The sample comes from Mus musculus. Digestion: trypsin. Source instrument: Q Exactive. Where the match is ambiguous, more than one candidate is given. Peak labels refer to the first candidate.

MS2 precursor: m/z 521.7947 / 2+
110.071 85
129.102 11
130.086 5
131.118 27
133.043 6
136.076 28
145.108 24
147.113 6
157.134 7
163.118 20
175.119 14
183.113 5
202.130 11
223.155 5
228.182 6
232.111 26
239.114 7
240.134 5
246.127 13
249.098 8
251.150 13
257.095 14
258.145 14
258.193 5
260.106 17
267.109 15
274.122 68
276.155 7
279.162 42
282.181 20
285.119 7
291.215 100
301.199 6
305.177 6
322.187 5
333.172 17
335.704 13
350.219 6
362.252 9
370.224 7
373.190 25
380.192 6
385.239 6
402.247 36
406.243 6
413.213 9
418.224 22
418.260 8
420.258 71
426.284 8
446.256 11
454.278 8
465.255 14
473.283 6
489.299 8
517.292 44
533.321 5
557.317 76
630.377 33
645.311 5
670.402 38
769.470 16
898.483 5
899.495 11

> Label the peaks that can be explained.
291.215 y1 +K[+144.1021], 420.258 y2 +E, 557.317 y3 +H, 670.402 y4 +L, 335.704 y4^2, 769.470 y5 +V, 385.239 y5^2, 465.255 y6^2 +C[+57.0215], 274.122 b2 +LC[+57.0215], 373.190 b3 +V, 402.247 y2-H2O, 246.127 a2, 223.155 int(LH-CO), 232.111 int(C[+57.0215]V-CO), 239.114 int(HE-CO), 249.098 int(HE-H2O), 251.150 int(LH), 260.106 int(C[+57.0215]V), 267.109 int(HE), 350.219 int(VLH), 380.192 int(LHE), 110.071 imm(H), 133.043 imm(C(cam)), 145.108 intact tag

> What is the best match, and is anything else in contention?
LC[+57.0215]VLHEK[+144.1021] (confidence 99%)

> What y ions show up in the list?
y1, y2, y3, y4, y5 and y6.

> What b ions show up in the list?
b2 and b3.

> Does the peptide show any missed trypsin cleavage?
No, none.